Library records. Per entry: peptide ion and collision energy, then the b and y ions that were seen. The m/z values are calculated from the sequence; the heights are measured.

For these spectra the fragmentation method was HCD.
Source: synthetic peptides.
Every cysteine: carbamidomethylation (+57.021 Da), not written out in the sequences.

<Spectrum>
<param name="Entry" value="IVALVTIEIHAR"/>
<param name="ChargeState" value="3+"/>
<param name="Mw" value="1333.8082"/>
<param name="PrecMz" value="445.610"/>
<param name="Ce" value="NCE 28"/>
<mz>175.1190 213.1598 246.1561 248.6532 284.1969 313.1745 369.7165 383.2150 397.2809 420.2403 469.7745 496.2990 526.3166 561.8351 611.3693 625.3416 738.4257 839.4734 938.5418 1051.6259</mz>
<intensity>10 44 9 2 33 2 11 17 3 28 31 22 10 20 4 60 42 100 35 2</intensity>
<ann>"y1+" "b2+" "y2+" "y4++" "b3+" "y5++" "y6++" "y3+" "b4+" "y7++" "y8++" "y4+" "y9++" "y10++" "y11++" "y5+" "y6+" "y7+" "y8+" "y9+"</ann>
</Spectrum>

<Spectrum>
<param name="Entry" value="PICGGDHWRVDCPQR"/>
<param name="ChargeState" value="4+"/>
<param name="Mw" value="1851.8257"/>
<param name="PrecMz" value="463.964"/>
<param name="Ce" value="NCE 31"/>
<mz>175.1190 200.6188 211.1441 303.1775 371.1747 400.2303 418.5367 431.8646 465.7323 475.8862 494.8933 548.2369 558.7720 560.2609 585.9316 600.2446 627.3015 713.3257 741.8364 821.8517</mz>
<intensity>27 7 14 8 4 14 24 8 14 9 15 100 54 32 18 6 28 11 43 34</intensity>
<ann>"y1+" "y3++" "b2+" "y2+" "b3+" "y3+" "y9+++" "b11+++" "y7++" "y11+++" "y12+++" "y13+++" "y8++" "y4+" "y14+++" "b6+" "y9++" "y11++" "y12++" "y13++"</ann>
</Spectrum>

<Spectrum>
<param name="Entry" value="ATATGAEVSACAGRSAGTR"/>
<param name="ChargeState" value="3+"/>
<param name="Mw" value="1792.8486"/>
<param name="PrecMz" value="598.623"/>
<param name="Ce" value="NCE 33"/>
<mz>173.0921 175.1190 244.1292 345.1768 402.1983 468.2274 503.7460 547.2620 596.7962 652.3066 661.3175 696.8361 701.3464 725.3468 775.8706 788.3785 811.3892 861.9130</mz>
<intensity>34 5 8 5 1 4 5 27 34 2 45 27 2 100 79 2 81 2</intensity>
<ann>"b2+" "y1+" "b3+" "b4+" "b5+" "y9++" "y10++" "y11++" "y12++" "b14++" "y13++" "y14++" "b8+" "y15++" "y16++" "b9+" "y17++" "y18++"</ann>
</Spectrum>

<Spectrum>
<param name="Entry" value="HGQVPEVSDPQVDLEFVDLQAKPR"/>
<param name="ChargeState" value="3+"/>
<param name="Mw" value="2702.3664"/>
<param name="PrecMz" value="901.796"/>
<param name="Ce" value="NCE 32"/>
<mz>175.1190 195.0876 272.1717 323.1462 400.2667 422.2146 471.3038 599.3624 648.3100 712.4464 747.3784 827.4734 834.4105 877.9754 926.5418 949.4374 1073.6102 1093.0604 1141.5868 1174.5487 1202.6528 1315.7368 1388.6440 1430.7638 1529.8323</mz>
<intensity>39 28 45 28 16 95 21 17 21 36 35 69 29 34 45 100 61 16 33 25 49 35 16 65 18</intensity>
<ann>"y1+" "b2+" "y2+" "b3+" "y3+" "b4+" "y4+" "y5+" "b6+" "y6+" "b7+" "y7+" "b8+" "y15++" "y8+" "b9+" "y9+" "y19++" "y20++" "b11+" "y10+" "y11+" "b13+" "y12+" "y13+"</ann>
</Spectrum>

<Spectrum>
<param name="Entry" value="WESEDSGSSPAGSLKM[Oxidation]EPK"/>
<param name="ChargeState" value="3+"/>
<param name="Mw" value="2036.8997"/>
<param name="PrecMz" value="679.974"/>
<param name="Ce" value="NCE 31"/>
<mz>147.1128 244.1656 316.1292 373.2082 403.1612 520.2436 537.2866 580.8026 624.3187 648.3385 652.8294 696.3454 753.8589 818.3802 848.4546 861.8962 905.4761 926.4175 1073.5659</mz>
<intensity>25 47 54 9 13 9 55 21 13 24 36 42 34 12 13 100 21 38 55</intensity>
<ann>"y1+" "y2+" "b2+" "y3+" "b3+" "y4+" "y10++" "y11++" "y12++" "y5+" "y13++" "y14++" "y15++" "y16++" "y7+" "y17++" "y8+" "y18++" "y10+"</ann>
</Spectrum>

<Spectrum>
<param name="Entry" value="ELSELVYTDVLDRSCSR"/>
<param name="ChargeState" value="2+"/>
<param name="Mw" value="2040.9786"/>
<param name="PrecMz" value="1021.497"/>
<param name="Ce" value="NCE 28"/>
<mz>175.1190 330.1660 459.2086 496.7507 509.2137 572.2926 665.3148 671.3610 735.8539 792.3959 834.4244 900.4332 956.9753 992.4942 1050.4990 1149.5674</mz>
<intensity>9 7 20 72 17 29 100 34 6 23 11 9 26 66 24 7</intensity>
<ann>"y1+" "b3+" "b4+" "y8++" "y4+" "b5+" "y5+" "b6+" "y12++" "y13++" "b7+" "y15++" "y16++" "y8+" "b9+" "b10+"</ann>
</Spectrum>

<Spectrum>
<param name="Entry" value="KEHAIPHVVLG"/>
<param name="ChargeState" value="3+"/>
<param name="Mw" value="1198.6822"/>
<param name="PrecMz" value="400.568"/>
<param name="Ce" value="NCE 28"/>
<mz>189.1234 198.1055 233.6241 258.1448 290.1661 338.6925 395.2037 407.2219 456.7561 466.2408 506.2903 579.3250 621.3719 676.3777 813.4366 912.5050</mz>
<intensity>15 1 1 1 2 2 4 100 43 6 9 7 2 2 9 1</intensity>
<ann>"y2+" "b3++" "b4++" "b2+" "b5++" "b6++" "b3+" "b7++" "b8++" "b4+" "b9++" "b5+" "y6+" "b6+" "b7+" "b8+"</ann>
</Spectrum>

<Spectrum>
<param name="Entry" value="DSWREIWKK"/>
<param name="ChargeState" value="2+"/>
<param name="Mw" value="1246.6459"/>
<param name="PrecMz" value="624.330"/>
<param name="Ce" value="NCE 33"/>
<mz>147.1128 203.0663 275.2078 461.2871 487.2299 523.3007 545.2466 551.2775 566.8167 674.2892 787.3734 973.4526 1101.5476</mz>
<intensity>100 3 40 14 4 3 8 5 37 24 55 67 47</intensity>
<ann>"y1+" "b2+" "y2+" "y3+" "b7++" "y7++" "b4+" "b8++" "y8++" "b5+" "b6+" "b7+" "b8+"</ann>
</Spectrum>

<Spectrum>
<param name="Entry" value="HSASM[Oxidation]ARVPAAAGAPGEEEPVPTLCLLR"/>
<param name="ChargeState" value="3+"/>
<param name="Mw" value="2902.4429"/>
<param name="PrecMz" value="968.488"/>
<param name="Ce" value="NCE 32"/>
<mz>175.1190 225.0982 288.2030 296.1353 428.7083 436.7548 477.2347 512.7533 548.2719 561.3177 583.7904 612.3011 647.8197 674.4018 724.8568 789.3781 805.4163 840.9349 853.8994 856.4094 872.5023 918.4207 966.9471 971.5707 1016.4813 1024.4993 1024.5277 1068.6234 1095.5364 1166.5735 1187.6310 1197.6660 1223.5950 1294.6321 1304.6647 1326.7086 1340.1832 1383.6993 1455.7512 1512.7727 1609.8254</mz>
<intensity>11 23 2 4 3 16 2 4 13 6 9 34 37 5 3 7 25 3 9 7 79 15 3 7 4 3 3 100 4 5 4 20 5 35 4 17 4 6 4 10 28</intensity>
<ann>"y1+" "b2+" "y2+" "b3+" "b8++" "y7++" "b9++" "b10++" "b11++" "y4+" "b12++" "b13++" "b14++" "y5+" "b16++" "b17++" "y14++" "y15++" "b18++" "b8+" "y7+" "b19++" "b20++" "y8+" "b21++" "b10+" "y20++" "y9+" "b11+" "b12+" "y23++" "y10+" "b13+" "b14+" "y25++" "y11+" "y26++" "y27++" "y12+" "y13+" "y14+"</ann>
</Spectrum>

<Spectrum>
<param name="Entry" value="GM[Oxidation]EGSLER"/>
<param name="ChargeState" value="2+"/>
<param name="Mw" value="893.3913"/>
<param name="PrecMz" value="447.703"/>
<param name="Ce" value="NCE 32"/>
<mz>175.1190 205.0641 304.1616 334.1067 417.2456 419.1922 504.2776 561.2991 690.3417</mz>
<intensity>42 32 11 4 13 4 13 61 100</intensity>
<ann>"y1+" "b2+" "y2+" "b3+" "y3+" "y7++" "y4+" "y5+" "y6+"</ann>
</Spectrum>

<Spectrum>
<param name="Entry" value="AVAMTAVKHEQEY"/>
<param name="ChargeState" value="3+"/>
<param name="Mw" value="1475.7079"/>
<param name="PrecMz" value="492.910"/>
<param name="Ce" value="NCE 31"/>
<mz>171.1128 182.0812 242.1499 311.1237 439.1823 466.7273 474.2381 502.2458 552.7697 618.2899 653.8085 703.3427 705.2839 833.3788 932.4472 1003.4843 1104.5320</mz>
<intensity>81 100 10 8 5 3 11 30 44 29 100 6 17 20 16 16 21</intensity>
<ann>"b2+" "y1+" "b3+" "y2+" "y3+" "y7++" "b5+" "y8++" "y9++" "y10++" "y11++" "y12++" "y5+" "y6+" "y7+" "y8+" "y9+"</ann>
</Spectrum>